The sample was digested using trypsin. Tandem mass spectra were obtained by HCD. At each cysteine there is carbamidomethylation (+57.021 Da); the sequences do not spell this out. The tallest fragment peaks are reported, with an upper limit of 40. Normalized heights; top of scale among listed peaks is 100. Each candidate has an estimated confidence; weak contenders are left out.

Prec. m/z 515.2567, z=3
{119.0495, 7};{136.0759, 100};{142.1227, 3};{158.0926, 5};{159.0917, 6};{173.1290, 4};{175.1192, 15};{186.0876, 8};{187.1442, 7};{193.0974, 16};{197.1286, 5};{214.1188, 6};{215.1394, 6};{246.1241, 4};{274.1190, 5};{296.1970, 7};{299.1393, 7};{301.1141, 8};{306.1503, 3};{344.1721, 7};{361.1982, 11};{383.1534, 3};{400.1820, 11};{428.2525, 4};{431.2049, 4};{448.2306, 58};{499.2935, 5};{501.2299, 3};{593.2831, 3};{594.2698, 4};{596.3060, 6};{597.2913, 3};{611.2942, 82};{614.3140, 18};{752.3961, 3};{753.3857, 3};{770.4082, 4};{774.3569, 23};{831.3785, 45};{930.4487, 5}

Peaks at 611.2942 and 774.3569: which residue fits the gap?
gap=163.0627; residue=tyrosine (Y); residue mass=163.0633

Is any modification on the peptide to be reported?
No, none to report.

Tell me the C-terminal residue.
R = arginine.

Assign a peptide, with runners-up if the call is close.
LTVNADVGYYSWR
Est. probability: 99%

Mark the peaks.
mz,ion
136.0759,imm. Y
158.0926,y1-NH3
159.0917,imm. W
175.1192,y1
186.0876,int(NA)
187.1442,a2
197.1286,b2-H2O
214.1188,int(VN)
215.1394,b2
246.1241,int(SW-CO)
274.1190,int(SW)
296.1970,b3-H2O
301.1141,int(NAD)
306.1503,y4++
344.1721,y2-NH3
361.1982,y2
400.1820,int(VNAD)
428.2525,b4
431.2049,y3-NH3
448.2306,y3
593.2831,y4-H2O
594.2698,y4-NH3
596.3060,b6-H2O
597.2913,b6-NH3
611.2942,y4
614.3140,b6
752.3961,b8-H2O
753.3857,b8-NH3
770.4082,b8
774.3569,y5
831.3785,y6
930.4487,y7

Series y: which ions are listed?
y1, y2, y3, y4, y5, y6 and y7.

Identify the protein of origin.
START domain-containing protein 10 (STARD10, Q9Y365), residues 108 to 120.

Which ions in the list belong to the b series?
b2, b4, b6 and b8.

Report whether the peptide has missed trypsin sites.
Missed cleavages: none.